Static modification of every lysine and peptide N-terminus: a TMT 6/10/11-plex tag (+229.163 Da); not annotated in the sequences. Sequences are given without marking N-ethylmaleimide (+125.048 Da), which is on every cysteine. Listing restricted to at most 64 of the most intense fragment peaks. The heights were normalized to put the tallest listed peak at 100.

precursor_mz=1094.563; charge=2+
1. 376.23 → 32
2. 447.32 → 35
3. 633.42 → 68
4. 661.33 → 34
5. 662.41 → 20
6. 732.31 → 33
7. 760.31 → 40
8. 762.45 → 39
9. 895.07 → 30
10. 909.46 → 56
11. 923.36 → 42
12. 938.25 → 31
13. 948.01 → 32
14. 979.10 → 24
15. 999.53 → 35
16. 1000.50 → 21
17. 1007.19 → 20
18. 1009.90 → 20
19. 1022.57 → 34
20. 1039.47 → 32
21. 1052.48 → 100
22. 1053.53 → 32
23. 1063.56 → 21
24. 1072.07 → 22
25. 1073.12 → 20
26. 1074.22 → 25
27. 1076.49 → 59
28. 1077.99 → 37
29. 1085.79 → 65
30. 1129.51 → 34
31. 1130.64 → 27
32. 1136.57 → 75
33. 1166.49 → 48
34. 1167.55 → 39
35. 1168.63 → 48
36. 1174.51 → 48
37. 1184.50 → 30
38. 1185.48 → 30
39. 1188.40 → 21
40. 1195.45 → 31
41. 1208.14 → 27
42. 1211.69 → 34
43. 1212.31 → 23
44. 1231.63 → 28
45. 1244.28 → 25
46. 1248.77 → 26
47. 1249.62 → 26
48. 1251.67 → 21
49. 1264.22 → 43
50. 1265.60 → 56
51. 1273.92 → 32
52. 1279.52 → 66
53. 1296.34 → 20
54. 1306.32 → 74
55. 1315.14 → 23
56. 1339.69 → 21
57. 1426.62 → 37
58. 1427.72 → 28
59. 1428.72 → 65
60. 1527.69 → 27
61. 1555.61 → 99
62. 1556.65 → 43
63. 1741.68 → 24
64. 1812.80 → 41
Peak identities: 376.23: y1+, 447.32: y2+, 762.45: y4+, 909.46: y5+, 1022.57: y6+, 1136.57: y7+, 1265.60: y8+, 1428.72: y9+, 1527.69: y10+, 661.33: b4+, 760.31: b5+, 923.36: b6+, 1052.48: b7+, 1166.49: b8+, 1279.52: b9+, 1426.62: b10+, 1555.61: b11+, 1741.68: b12+, 1812.80: b13+, 732.31: a5+, 1251.67: a9+, 633.42: y3+ or y8++, 1085.79: prec-H2O++, 1053.53: b7+ isotope, 1167.55: b8+ isotope, 1427.72: b10+ isotope, 1556.65: b11+ isotope
Shortlist:
  YD[Dehydrated]GNVYENLFEWAK | probable, 85%
Modified residues: dehydration on D2
Chemical formula: C98[13C]8H148N20[15N]2O28
Calculated monoisotopic mass: 2187.1043 Da
Explained intensity: 53%
Bonds covered: 10 of 13

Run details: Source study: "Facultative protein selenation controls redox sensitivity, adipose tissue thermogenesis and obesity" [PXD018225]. The origin of the sample is Mus musculus. The proteins underwent trypsin digestion. Fragmentation: CID; instrument: LTQ Orbitrap Velos. Fragment masses are of low resolution, good to about 0.5 m/z.